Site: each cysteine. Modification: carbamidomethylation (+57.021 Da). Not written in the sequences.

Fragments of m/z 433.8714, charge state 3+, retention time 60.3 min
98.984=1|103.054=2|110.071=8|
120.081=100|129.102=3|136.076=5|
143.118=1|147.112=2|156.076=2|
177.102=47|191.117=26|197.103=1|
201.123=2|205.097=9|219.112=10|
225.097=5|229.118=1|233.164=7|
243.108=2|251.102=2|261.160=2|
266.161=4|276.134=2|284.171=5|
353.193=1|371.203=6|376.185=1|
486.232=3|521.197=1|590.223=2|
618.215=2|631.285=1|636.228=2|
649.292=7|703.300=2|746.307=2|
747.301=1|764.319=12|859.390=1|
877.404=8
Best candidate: GFAFLDYDSHK (prob. 99%)
Chemical formula: C61H82N14O18
Error: -0.6 ppm
Intensity explained: 94%
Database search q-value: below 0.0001
From protein: RRM domain-containing protein (DPMN_042834, A0A9D4HZ43)
Position in protein: 285-295
Measured neutral mass: 1298.592 Da
Peak identities:
147.112 → y1+ +K
284.171 → y2+ +H
371.203 → y3+ +S
486.232 → y4+ +D
649.292 → y5+ +Y
764.319 → y6+ +D
877.404 → y7+ +L
205.097 → b2+ +GF
276.134 → b3+ +A
129.102 → y1-H2O+
266.161 → y2-H2O+
353.193 → y3-H2O+
631.285 → y5-H2O+
746.307 → y6-H2O+
859.390 → y7-H2O+
177.102 → a2+
191.117 → FA-CO internal
197.103 → SH-CO internal
201.123 → LD-CO internal
219.112 → FA internal
225.097 → SH internal
229.118 → LD internal
233.164 → FL-CO internal
261.160 → FL internal
376.185 → FLD internal
110.071 → imm(H)
120.081 → imm(F)
136.076 → imm(Y)

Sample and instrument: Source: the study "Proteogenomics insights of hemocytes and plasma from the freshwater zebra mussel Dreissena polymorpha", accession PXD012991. Sample: Dreissena polymorpha. The peptides come from proteins digested with trypsin. For these measurements the instrument was Q Exactive.